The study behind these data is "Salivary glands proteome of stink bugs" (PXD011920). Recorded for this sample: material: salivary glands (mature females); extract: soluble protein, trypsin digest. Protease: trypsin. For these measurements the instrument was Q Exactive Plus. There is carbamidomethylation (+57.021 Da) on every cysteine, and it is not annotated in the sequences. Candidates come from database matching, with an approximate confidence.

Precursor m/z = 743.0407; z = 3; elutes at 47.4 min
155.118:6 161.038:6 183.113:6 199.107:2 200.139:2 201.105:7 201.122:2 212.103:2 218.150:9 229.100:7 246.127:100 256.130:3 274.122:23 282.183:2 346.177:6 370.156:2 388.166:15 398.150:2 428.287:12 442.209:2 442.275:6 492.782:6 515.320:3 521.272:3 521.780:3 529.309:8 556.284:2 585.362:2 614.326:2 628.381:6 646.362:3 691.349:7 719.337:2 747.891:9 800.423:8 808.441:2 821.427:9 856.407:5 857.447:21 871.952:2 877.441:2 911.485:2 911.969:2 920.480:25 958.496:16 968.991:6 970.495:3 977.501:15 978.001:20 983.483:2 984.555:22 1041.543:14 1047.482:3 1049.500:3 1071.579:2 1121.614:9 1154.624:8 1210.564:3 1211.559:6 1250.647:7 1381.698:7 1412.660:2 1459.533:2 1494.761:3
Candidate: CINPTFIMEHPQIMSPLAK [secure]
Modifications: only the fixed ones | Elemental formula: C99H159N25O27S3 | Calculated mass: 2226.0999 Da | Precursor mass error: +0.1 ppm | Intensity explained: 65% | Bond coverage: 13 of 18 | Neutral mass: 2226.100 Da | Order taken from the database: C1-I2, P11-I13, P16-L17, A18-K19
Ion assignments:
* 246.13 = a2
* 920.48 = y16++
* 274.12 = b2
* 984.56 = y9
* 978.00 = y17++ M+1
* 977.50 = y17++
* 388.17 = b3
* 428.29 = y4
* 821.43 = y14++
* 747.89 = y13++
* 1121.61 = y10
* 218.15 = y2
* 691.35 = y12++
* 1250.65 = y11
* 1381.70 = y12
* 346.18 = internal-PTF
* 492.78 = y9++
* 968.99 = y17-NH3++
* 515.32 = y5
* 646.36 = y6
* 871.95 = y15++
* 212.10 = internal-NP
* 200.14 = y2-H2O
* 370.16 = b3-H2O
* 911.97 = y16-NH3++
* 199.11 = internal-PT
* 282.18 = internal-PLA
* 201.12 = y2-NH3
* 398.15 = internal-MEH